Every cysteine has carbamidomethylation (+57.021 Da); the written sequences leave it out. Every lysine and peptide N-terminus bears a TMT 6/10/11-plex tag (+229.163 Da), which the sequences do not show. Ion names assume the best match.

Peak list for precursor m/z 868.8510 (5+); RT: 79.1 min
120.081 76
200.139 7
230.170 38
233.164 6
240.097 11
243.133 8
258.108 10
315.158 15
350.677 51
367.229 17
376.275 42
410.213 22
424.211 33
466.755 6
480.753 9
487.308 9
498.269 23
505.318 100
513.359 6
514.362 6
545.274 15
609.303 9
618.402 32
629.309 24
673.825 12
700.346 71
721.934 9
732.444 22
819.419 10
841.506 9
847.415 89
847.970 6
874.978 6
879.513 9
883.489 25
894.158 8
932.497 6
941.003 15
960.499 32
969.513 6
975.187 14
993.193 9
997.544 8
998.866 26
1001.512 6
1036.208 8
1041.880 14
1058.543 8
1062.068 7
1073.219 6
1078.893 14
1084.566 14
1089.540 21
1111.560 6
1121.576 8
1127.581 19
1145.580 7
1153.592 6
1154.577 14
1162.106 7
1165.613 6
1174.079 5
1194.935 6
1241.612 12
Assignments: 120.081 is imm. F, 230.170 is tag ion, 240.097 is int EQ-H2O, 243.133 is int IE, 258.108 is int EQ, 315.158 is b3^2, 350.677 is b4^2, 367.229 is b1, 376.275 is y1, 424.211 is b5^2, 480.753 is b6^2, 487.308 is y2-H2O, 498.269 is b2, 505.318 is y2, 545.274 is b7^2, 609.303 is b8^2, 618.402 is y3, 629.309 is b3, 673.825 is b9^2, 700.346 is b4, 732.444 is y4, 819.419 is a5, 847.415 is b5, 847.970 is y10^2, 874.978 is y11-NH3^2, 879.513 is y5, 883.489 is y11^2, 894.158 is y17^3, 932.497 is y12-NH3^2, 941.003 is y12^2, 960.499 is b6, 975.187 is y19^3, 997.544 is y13^2, 998.866 is y20^3, 1041.880 is y21^3, 1062.068 is y14^2, 1084.566 is y22^3, 1089.540 is b7, 1111.560 is b23^3, 1127.581 is y23^3, 1153.592 is y16-NH3^2, 1154.577 is b24^3, 1162.106 is y16^2, 1174.079 is b16^2, 1241.612 is b26^3
Leading candidate: HMMAFIEQEANEKAEEIDAKAEEEFNIEK (99%)
Chemical formula: C179[13C]16H307N41[15N]4O61S2; Cleavages seen: 23 of 28; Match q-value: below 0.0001

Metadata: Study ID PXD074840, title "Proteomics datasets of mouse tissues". Sample from Mus musculus. Experimental condition: strain: C57BL/6N; sex: male and female mixed in TMT set. Digestion enzyme: trypsin. The spectra come from Orbitrap Exploris 240, and fragmentation was by HCD.